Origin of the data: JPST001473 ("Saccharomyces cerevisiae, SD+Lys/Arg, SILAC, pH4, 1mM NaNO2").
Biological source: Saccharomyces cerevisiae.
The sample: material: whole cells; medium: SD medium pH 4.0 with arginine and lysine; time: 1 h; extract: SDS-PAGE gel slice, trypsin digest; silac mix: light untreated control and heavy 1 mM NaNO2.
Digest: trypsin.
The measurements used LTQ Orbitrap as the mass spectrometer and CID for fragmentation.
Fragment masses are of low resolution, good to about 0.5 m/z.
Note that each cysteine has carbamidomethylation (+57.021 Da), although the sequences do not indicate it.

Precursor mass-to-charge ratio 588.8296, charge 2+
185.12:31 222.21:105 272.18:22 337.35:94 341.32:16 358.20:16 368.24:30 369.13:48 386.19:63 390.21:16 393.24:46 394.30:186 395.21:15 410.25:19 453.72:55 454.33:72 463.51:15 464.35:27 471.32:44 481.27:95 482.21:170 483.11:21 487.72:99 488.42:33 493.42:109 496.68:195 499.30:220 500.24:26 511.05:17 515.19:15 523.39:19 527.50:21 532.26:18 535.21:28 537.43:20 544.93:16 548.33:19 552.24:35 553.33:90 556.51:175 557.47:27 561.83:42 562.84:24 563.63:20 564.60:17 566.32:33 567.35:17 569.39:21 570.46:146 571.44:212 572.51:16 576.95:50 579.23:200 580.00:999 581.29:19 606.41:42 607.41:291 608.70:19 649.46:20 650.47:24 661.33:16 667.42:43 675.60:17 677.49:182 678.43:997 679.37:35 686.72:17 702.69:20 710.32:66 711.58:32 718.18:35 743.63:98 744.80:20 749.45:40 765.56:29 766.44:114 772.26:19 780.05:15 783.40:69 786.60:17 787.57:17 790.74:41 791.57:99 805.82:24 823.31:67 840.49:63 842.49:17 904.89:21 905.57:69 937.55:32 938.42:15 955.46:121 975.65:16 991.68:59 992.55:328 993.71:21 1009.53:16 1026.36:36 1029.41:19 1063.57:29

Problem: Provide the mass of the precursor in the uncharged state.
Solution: With 1.00728 as the proton mass, (m/z − 1.00728) × 2 = 1175.645 Da.

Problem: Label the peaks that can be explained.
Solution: {"y2": 222.21, "y3": 337.35, "y4": 394.30, "y5": 493.42, "y6": 607.41, "y7": 678.43, "y8": 791.57, "y9": 905.57, "y10": 992.55, "y11": 1063.57, "b2": 185.12, "b3": 272.18, "b4": 386.19, "b5": 499.30, "b6": 570.46, "b9": 840.49, "b10": 955.46, "b4-H2O": 368.24, "b5-H2O": 481.27, "b5-NH3": 482.21, "b6-NH3": 553.33, "b7-NH3": 667.42, "b8-H2O": 765.56, "b8-NH3": 766.44, "b10-H2O": 937.55, "a5": 471.32, "precursor-H2O^2+": 580.00, "y4 M+1": 395.21, "b5-NH3 M+1": 483.11, "b5 M+1": 500.24, "y7 M+1": 679.37, "b10-H2O M+1": 938.42, "y10 M+1": 993.71}

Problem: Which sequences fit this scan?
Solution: LASNLANVGDAK[Label:2H(4)]
Match probability: 99%
Other possibilities: none found